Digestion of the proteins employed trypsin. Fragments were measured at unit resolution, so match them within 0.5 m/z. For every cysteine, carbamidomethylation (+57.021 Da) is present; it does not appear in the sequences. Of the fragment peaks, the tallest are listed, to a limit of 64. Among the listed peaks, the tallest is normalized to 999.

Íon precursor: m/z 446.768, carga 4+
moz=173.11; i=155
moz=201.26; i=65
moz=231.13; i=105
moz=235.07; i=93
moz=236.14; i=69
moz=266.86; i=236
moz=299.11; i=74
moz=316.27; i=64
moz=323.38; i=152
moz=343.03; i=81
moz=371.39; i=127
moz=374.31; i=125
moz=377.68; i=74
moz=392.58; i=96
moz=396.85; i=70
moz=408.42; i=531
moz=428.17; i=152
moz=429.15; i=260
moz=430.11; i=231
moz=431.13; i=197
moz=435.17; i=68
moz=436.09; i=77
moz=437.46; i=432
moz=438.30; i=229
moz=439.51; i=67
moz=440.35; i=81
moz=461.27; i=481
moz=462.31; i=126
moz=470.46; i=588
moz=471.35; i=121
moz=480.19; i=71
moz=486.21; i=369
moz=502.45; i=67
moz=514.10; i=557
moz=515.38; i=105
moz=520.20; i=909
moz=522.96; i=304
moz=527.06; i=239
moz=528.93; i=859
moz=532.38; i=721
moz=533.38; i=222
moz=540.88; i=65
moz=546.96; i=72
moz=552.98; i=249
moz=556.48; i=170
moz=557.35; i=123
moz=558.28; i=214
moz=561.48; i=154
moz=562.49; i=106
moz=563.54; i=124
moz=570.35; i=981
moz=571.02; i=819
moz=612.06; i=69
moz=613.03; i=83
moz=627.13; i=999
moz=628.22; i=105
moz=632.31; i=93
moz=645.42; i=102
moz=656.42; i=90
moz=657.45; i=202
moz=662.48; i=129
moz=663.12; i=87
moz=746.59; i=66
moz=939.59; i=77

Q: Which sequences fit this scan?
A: SIKPLDRDTLLASVKK (99%)

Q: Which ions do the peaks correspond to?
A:
b11²⁺	627.13
b10²⁺	570.35
y14³⁺	528.93
y5	532.38
b9²⁺	514.10
y4	461.27
y13³⁺	486.21
y5²⁺	266.86
y5 isotope	533.38
a2	173.11
b10-H2O²⁺	561.48
y6²⁺	323.38
b12²⁺	662.48
y4 isotope	462.31
y3	374.31
y5-NH3	515.38
y4²⁺	231.13
y6	645.42
b9³⁺	343.03
y10³⁺	377.68
b14-H2O²⁺	746.59
b2	201.26

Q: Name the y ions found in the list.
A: y3, y4, y5, y6, y10, y13 and y14.